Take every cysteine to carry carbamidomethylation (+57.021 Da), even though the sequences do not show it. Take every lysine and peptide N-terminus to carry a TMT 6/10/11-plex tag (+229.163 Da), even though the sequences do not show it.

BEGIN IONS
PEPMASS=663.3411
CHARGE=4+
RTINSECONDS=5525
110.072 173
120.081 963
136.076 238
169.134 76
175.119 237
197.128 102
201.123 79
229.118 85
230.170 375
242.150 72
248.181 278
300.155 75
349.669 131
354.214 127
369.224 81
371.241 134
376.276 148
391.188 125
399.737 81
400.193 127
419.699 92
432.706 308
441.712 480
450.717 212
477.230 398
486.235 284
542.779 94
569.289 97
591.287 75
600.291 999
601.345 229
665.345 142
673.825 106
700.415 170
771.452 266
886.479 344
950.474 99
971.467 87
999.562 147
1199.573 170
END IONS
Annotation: {"b(9) 2+": 600.291, "imm F": 120.081, "b(6)-H2O 2+": 441.712, "b(7)-H2O 2+": 477.230, "intact tag": 230.170, "y(8)-CH4SO": 886.479, "b(7) 2+": 486.235, "y(7)-CH4SO": 771.452, "y(1)": 175.119, "y(5)-CH4SO": 601.345, "b(6) 2+": 450.717, "imm H": 110.072, "y(6)-CH4SO": 700.415, "b(9)": 1199.573, "y(9)-CH4SO": 999.562, "y(5)": 665.345, "y(3)": 371.241, "b(4) 2+": 349.669, "b(5) 2+": 400.193, "y(3)-NH3": 354.214, "b(5)-H2O 2+": 391.188, "b(10) 2+": 673.825, "int PV": 197.128, "y(8)": 950.474, "b(3)": 569.289, "b(8) 2+": 542.779, "b(7)": 971.467, "int LD": 229.118, "int LD-CO": 201.123, "int PV-CO": 169.134, "b(9)-H2O 2+": 591.287, "int ALD": 300.155, "int LQ": 242.150}
Possible identities:
1. SHDETTALDFLQLDAVFM[Oxidation]PVR - 0.99
Mods: oxidation on M18
Formula: C115[13C]4H185N28[15N]O37S
Theoretical neutral mass: 2649.3311 Da
Mass error: +1.6 ppm
Bond coverage: 12 of 20
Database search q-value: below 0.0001
Observed mass: 2649.335 Da

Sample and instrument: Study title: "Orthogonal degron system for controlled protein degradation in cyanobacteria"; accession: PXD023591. Sampled organism(s): Synechococcus elongatus PCC 7942 = FACHB-805. Sample details: strain: PCC 7942; method: TMT labelling, nanoLC-MS/MS Q Exactive HF-X, HCD DDA; mixed conditions: uninduced, 2 h induced, 4 h induced degron system (3 replicates each). Proteolysis: trypsin.